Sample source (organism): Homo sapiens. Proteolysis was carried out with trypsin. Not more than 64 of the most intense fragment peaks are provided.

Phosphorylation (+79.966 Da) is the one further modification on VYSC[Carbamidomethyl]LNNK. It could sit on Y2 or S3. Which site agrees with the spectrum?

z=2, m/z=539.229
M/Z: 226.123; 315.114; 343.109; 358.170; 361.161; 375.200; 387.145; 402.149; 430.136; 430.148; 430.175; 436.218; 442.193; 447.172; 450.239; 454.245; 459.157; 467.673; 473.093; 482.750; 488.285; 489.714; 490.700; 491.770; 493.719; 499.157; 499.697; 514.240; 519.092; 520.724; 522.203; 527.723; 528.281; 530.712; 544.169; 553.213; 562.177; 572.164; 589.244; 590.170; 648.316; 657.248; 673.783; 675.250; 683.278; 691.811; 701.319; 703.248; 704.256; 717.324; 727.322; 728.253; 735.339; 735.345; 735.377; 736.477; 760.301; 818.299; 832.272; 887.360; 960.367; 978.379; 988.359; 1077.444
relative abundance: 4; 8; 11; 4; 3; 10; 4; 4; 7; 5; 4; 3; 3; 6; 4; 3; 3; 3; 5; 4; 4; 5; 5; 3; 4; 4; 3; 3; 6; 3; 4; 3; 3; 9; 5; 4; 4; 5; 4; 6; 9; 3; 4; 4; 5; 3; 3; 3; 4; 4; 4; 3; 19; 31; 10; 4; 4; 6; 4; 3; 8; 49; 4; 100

Assigned site Y2: VY[Phospho]SC[Carbamidomethyl]LNNK. Localization to Y2 is in line with b2+ at 343.109 and y6+ at 735.345; localization to S3 is not.

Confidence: 99%
Fragment annotation: 375.200 (y3+) | 488.285 (y4+) | 648.316 (y5+) | 735.345 (y6+) | 978.379 (y7+) | 343.109 (b2+) | 430.136 (b3+) | 590.170 (b4+) | 703.248 (b5+) | 358.170 (y3-NH3+) | 960.367 (y7-H2O+) | 572.164 (b4-H2O+) | 315.114 (a2+) | 562.177 (a4+) | 530.712 (prec-NH3++) | 1077.444 (prec+)